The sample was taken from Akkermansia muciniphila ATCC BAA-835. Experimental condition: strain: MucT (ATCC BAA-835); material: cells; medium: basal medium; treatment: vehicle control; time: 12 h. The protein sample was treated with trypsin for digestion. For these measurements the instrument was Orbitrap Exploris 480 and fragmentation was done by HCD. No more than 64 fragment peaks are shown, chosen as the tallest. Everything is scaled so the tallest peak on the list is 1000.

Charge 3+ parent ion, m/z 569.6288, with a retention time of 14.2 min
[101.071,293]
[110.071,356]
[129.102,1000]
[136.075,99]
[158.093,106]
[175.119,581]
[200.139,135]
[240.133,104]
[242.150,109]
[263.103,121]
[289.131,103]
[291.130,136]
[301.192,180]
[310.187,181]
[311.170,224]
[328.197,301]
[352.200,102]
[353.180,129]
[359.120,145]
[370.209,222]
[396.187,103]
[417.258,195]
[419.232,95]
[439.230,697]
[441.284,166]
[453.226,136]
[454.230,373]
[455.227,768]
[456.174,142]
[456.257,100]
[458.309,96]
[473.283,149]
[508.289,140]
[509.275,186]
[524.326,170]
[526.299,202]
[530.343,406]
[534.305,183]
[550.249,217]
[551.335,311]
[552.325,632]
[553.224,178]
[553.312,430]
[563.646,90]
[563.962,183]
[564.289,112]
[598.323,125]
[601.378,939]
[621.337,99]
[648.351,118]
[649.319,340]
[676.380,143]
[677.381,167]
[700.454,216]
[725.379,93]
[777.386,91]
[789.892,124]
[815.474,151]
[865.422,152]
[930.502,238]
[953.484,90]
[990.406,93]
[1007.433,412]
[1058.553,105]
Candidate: KEEYVQDDVALNRK [99%]
PTMs: none | Theoretical neutral mass: 1705.8635 Da | Mass error: +0.6 ppm | Bond coverage: 10 of 13 | Source protein: DNA gyrase subunit B (gyrB, B2URM5) | Order taken from the database: E3-Y4, N12-K14
Identified fragments: y3 (417.258), y4 (530.343), y5 (601.378), y5++ (301.192), y6 (700.454), y7 (815.474), y8 (930.502), y9 (1058.553), y12++ (725.379), y13++ (789.892), b4 (550.249), b5 (649.319), b6 (777.386), b8 (1007.433), y1-H2O (129.102), b2-H2O (240.133), b8-NH3 (990.406), parent-NH3+++ (563.962), internal QDD (359.120), imm. Q (101.071), imm. Y (136.075)